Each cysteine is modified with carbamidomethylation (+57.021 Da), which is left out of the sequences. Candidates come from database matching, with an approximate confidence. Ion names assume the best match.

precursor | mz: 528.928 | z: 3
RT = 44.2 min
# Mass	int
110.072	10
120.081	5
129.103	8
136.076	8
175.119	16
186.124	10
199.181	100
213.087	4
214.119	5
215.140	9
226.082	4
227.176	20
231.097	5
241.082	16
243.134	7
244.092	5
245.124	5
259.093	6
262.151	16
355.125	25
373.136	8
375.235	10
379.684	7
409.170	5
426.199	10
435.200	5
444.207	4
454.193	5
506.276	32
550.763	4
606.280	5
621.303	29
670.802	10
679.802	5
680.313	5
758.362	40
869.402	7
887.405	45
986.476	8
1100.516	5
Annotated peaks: 175.119 is y1 +R, 262.151 is y2 +S, 375.235 is y3 +I, 506.276 is y4 +M, 621.303 is y5 +N(+0.98), 758.362 is y6 +H, 379.684 is y6++, 887.405 is y7 +E, 444.207 is y7++, 986.476 is y8 +V, 1100.516 is y9 +N, 550.763 is y9++, 679.802 is y11++ +EE, 227.176 is b2 +LL, 245.124 is y2-NH3, 869.402 is y7-H2O, 435.200 is y7-H2O++, 606.280 is y10-H2O++, 670.802 is y11-H2O++, 199.181 is a2, 186.124 is internal-NV-CO, 214.119 is internal-NV, 215.140 is internal-LE-CO, 226.082 is internal-EN-H2O, 231.097 is internal-EE-CO, 241.082 is internal-EE-H2O, 243.134 is internal-LE, 244.092 is internal-EN, 259.093 is internal-EE, 355.125 is internal-EEN-H2O, 373.136 is internal-EEN, 110.072 is immonium H
Interpretation: LLEENVEHN(+0.98)MISR
Estimated probability: 0.99
Could also be: none
Modified residues: deamidation on N9
Monoisotopic mass: 1583.7614 Da
Intensity explained: 91%
Cleavages seen: 10 of 12
From protein: Probable helicase senataxin (SETX, Q7Z333)
Position in protein: 2236-2248
Measured neutral mass: 1583.762 Da
Residues the ladder does not order: none

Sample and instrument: The sample analysed here came from Homo sapiens. Proteolytic enzyme: trypsin. The fragments were produced by HCD.